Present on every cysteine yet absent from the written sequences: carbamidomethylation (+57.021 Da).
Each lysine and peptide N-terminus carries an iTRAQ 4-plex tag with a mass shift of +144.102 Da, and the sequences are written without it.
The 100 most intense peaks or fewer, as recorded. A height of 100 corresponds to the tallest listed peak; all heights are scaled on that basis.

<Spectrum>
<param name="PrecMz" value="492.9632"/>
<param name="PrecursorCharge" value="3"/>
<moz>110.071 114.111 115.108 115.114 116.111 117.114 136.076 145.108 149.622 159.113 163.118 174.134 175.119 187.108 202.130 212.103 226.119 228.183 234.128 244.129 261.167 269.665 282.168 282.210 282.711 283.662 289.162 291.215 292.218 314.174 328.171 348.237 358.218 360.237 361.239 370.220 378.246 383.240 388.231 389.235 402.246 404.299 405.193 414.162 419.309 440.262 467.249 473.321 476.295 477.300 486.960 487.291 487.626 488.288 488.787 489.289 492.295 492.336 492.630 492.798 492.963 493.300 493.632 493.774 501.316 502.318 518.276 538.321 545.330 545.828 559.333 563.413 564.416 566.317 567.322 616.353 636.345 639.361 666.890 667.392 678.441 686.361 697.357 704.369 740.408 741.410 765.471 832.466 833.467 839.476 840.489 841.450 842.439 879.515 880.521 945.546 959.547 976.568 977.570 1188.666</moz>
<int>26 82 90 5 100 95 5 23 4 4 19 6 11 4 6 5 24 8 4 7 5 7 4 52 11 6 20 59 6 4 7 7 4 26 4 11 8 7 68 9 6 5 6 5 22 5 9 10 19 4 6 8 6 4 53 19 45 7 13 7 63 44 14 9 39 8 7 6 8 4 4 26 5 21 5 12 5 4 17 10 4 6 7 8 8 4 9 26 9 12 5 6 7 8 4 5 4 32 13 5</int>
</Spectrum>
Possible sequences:
1. GSVLPNSDKK (confident)
Modifications: only the fixed ones
Share of listed intensity explained: 69%
Bond coverage: 9 of 9
From protein: Sterol carrier protein 2 (Scp2, P32020)
Measured neutral mass: 1475.868 Da
Peak labels: 291.215 y1 | 563.413 y2 | 282.210 y2^2 | 678.441 y3 | 765.471 y4 | 383.240 y4^2 | 879.515 y5 | 440.262 y5^2 | 976.568 y6 | 488.787 y6^2 | 545.330 y7^2 | 202.130 b1 | 289.162 b2 | 388.231 b3 | 501.316 b4 | 959.547 y6-17 | 370.220 b3-18 | 174.134 a1 | 261.167 a2 | 360.237 a3 | 473.321 a4 | 486.960 prec-18^3 | 487.291 prec-17^3 | 492.963 prec^3 | 159.113 internal SV-28 | 187.108 internal SV | 212.103 internal PN | 414.162 internal PNSD | 686.361 internal PNSDK | 145.108 cleaved tag | 114.111 reporter | 115.108 reporter | 115.114 reporter | 116.111 reporter | 117.114 reporter | 282.711 y2^2 13C | 292.218 y1 13C | 361.239 a3 13C | 389.235 b3 13C | 487.626 prec-17^3 13C | 489.289 y6^2 13C | 493.300 prec^3 13C | 493.632 prec^3 13C2 | 502.318 b4 13C | 545.828 y7^2 13C | 564.416 y2 13C | 880.521 y5 13C | 977.570 y6 13C

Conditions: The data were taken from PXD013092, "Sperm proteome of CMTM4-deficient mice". The sample is from Mus musculus. Enzyme: trypsin. Instrument: Q Exactive.